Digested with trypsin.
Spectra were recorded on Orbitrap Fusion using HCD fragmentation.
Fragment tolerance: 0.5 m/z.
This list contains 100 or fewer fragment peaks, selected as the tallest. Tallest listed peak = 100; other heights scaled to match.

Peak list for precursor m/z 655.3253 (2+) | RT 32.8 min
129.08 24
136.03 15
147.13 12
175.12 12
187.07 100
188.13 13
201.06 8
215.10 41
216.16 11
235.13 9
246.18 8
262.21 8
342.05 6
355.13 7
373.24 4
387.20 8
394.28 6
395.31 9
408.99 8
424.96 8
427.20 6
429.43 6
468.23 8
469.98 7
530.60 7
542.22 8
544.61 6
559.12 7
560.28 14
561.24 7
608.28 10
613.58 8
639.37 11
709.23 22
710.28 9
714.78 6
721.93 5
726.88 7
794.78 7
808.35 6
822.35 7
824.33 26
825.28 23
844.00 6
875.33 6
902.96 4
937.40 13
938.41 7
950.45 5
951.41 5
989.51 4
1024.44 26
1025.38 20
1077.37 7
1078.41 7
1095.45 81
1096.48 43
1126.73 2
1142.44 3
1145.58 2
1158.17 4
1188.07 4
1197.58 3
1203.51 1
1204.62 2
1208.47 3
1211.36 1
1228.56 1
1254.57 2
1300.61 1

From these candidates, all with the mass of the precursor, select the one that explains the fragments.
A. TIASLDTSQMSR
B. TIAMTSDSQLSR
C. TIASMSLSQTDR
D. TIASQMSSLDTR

A fits best. Ion matches (b and y): 12 for A, 6 for B, 7 for C and 7 for D.

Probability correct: 0.99
Annotated peaks:
175.12	y1
262.21	y2
608.28	y5
709.23	y6
824.33	y7
937.40	y8
1024.44	y9
1095.45	y10
1208.47	y11
215.10	b2
373.24	b4
1077.37	y10-H2O
468.23	b5-H2O
187.07	a2
710.28	y6 isotope
938.41	y8 isotope
1025.38	y9 isotope
1096.48	y10 isotope